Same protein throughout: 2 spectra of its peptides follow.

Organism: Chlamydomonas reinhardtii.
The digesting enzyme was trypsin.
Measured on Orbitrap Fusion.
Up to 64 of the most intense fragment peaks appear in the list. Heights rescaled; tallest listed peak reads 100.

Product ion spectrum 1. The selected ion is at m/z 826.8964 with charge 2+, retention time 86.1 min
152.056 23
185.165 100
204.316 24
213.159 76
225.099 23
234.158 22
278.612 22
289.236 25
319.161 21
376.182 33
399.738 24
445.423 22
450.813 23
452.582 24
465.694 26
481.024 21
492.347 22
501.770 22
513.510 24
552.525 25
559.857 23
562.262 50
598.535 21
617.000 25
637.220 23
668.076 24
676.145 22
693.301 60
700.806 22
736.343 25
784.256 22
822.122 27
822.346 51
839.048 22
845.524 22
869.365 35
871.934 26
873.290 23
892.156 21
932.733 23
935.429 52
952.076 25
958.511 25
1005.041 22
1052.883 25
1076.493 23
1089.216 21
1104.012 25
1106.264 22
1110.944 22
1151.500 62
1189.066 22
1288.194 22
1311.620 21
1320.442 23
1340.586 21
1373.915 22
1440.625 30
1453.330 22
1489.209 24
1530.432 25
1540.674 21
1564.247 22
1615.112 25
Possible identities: {"VLTSTSEIEMWGDGK": "almost certain"}
Peak identities:
185.165: a2
213.159: b2
1151.500: y10
693.301: y6
935.429: y8
822.346: y7
562.262: y5
376.182: y4
1440.625: y13
319.161: y3

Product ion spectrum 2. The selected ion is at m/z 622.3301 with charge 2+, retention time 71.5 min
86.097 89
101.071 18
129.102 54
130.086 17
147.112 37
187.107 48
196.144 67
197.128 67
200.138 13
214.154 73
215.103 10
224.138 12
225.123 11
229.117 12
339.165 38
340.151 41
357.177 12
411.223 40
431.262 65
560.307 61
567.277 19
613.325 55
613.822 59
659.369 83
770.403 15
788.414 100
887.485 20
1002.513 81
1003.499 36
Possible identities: {"QLDVEVEGGGLK": "almost certain"}
Peak identities:
788.414: y8
86.097: Imm-L/I
659.369: y7
1002.513: y10
214.154: a2
431.262: y5
560.307: y6
613.822: precursor-NH3 2+
613.325: precursor-H2O 2+
129.102: y1-H2O
187.107: int DV-CO
340.151: b3-NH3
339.165: b3-H2O
147.112: y1
887.485: y9
567.277: b5-H2O
101.071: a1
130.086: y1-NH3
770.403: y8-H2O
357.177: b3
229.117: int LD
224.138: b2-H2O
225.123: b2-NH3
215.103: int DV

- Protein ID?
  NAD-dependent epimerase/dehydratase domain-containing protein (CHLRE_01g019250v5, A8HPS2).

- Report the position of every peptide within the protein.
  QLDVEVEGGGLK (154-165), VLTSTSEIEMWGDGK (230-244).

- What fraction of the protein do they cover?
  Together they cover 27 out of 384 residues (7%).